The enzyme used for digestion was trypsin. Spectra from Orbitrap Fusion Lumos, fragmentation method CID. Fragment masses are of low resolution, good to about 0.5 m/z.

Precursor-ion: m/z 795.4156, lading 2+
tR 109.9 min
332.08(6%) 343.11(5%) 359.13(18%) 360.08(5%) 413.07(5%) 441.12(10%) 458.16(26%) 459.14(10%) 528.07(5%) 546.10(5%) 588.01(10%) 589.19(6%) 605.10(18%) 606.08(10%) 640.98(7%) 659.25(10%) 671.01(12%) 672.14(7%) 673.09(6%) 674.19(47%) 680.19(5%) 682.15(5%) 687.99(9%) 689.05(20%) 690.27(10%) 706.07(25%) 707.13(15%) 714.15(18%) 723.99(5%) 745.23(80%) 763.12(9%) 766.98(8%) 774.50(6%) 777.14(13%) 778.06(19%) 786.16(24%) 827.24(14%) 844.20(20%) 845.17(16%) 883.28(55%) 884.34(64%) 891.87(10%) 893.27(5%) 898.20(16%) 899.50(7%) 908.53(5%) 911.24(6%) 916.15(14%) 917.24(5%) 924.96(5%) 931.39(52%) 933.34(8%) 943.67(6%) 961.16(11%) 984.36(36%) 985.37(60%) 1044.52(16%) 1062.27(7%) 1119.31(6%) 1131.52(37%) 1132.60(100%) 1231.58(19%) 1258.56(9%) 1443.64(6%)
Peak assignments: 359.13: y3+ +VLK | 674.19: y6+ +PSM | 745.23: y7+ +A | 844.20: y8+ +V | 931.39: y9+ +S | 1044.52: y10+ +L | 546.10: b5+ | 659.25: b6+ +L | 916.15: b9+ +SVA | 1231.58: b12+ +PSM | 1443.64: b14+ +VL | 528.07: b5-H2O+ | 640.98: b6-H2O+ | 898.20: b9-H2O+ | 827.24: b8-H2O+ or y8-NH3+ | 786.16: p-H2O++ | 360.08: y3+ isotope | 917.24: b9+ isotope
Peptide: MGLDELSVAPSMVLK [secure]
Mods: none
Precursor mass error: -2.4 ppm
Explained intensity: 32%
Backbone bonds with an ion: 7 of 14
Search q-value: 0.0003